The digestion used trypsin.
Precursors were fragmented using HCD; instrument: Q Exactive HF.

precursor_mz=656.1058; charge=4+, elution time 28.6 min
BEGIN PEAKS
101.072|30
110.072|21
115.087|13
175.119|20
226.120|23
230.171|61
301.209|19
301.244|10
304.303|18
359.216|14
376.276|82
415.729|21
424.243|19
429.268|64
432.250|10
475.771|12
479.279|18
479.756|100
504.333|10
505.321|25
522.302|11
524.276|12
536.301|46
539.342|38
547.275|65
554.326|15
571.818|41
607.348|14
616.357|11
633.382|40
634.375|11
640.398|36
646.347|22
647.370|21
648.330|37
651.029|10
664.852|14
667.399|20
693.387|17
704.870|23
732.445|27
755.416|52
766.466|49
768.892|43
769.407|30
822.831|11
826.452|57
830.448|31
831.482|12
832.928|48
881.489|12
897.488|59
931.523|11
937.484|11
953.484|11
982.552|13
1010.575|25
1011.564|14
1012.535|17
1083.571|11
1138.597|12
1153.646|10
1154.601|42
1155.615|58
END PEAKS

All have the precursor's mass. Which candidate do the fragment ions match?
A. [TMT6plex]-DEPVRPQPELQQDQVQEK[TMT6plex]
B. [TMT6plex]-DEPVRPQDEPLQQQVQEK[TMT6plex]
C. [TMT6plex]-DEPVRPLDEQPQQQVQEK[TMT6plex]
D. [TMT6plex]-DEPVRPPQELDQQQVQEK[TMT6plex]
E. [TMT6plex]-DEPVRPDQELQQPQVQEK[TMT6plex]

Answer: E
b and y ions with a match: 5 for A, 6 for B, 7 for C, 5 for D and 11 for E.

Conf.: confident
Annotated peaks: {"imm. Q": 101.072, "cleaved tag": 230.171, "y1": 376.276, "y6(2+)": 479.279, "y2": 505.321, "y8(2+)": 607.348, "y3-NH3": 616.357, "y3": 633.382, "b9(2+)": 648.330, "b10(2+)": 704.870, "y4": 732.445, "b11(2+)": 768.892, "b5": 826.452, "b12(2+)": 832.928}
Looks chimeric with: [TMT6plex]-AMDVYQK[TMT6plex]/2 at m/z 656.87, with b2 432.250, y2 504.333, b3 547.275, b4 646.347, y3 667.399, y4 766.466, y6 1012.535